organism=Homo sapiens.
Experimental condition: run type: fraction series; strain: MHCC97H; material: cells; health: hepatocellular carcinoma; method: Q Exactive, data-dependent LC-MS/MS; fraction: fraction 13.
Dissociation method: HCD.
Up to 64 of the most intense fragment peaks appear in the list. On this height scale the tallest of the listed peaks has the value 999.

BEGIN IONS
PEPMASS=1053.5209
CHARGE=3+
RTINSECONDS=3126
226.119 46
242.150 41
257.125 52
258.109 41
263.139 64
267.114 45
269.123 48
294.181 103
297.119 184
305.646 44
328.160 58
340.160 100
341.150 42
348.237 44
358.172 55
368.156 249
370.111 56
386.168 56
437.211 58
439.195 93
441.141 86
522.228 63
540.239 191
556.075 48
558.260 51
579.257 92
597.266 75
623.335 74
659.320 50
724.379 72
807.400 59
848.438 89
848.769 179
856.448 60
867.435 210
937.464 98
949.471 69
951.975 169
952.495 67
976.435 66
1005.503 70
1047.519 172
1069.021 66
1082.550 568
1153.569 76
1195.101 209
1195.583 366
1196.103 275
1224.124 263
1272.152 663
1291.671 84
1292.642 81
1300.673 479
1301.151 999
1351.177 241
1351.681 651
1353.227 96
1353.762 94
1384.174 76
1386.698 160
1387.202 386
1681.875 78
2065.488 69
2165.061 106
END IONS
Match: EGAGAATGPGPQPGLYSYIRDDLFTSEIFK at M+1
Certainty: probable
Modifications: none | Intensity explained: 55% | Cleavages seen: 12 of 29 | From protein: tRNA (uracil-5-)-methyltransferase homolog A (TRMT2A, Q8IZ69) | Residues: 45-74 | Organism: Homo sapiens | Precursor neutral mass: 3157.541 Da (M+1 peak) | Order taken from the database: E1-A3, G4-A5, P9-G10, P11-Q12, P13-G14, L15-Y16, S17-F24, S26-I28, F29-K30
Ions assigned: 294.181 = y2+; 623.335 = y5+; 724.379 = y6+; 867.435 = y14++; 1005.503 = y16++; 1082.550 = y18++; 1195.101 = y20++; 1272.152 = y22++; 1300.673 = y23++; 1351.177 = y24++; 1386.698 = y25++; 258.109 = b3+; 386.168 = b5+; 558.260 = b7+; 1291.671 = y23-H2O++; 297.119 = b4-H2O+; 368.156 = b5-H2O+; 439.195 = b6-H2O+; 540.239 = b7-H2O+; 597.266 = b8-H2O+; 976.435 = b12-H2O+; 358.172 = a5+; 1047.519 = precursor-NH3+++; 226.119 = int PQ; 257.125 = int GAGA; 1351.681 = y24++ isotope; 1387.202 = y25++ isotope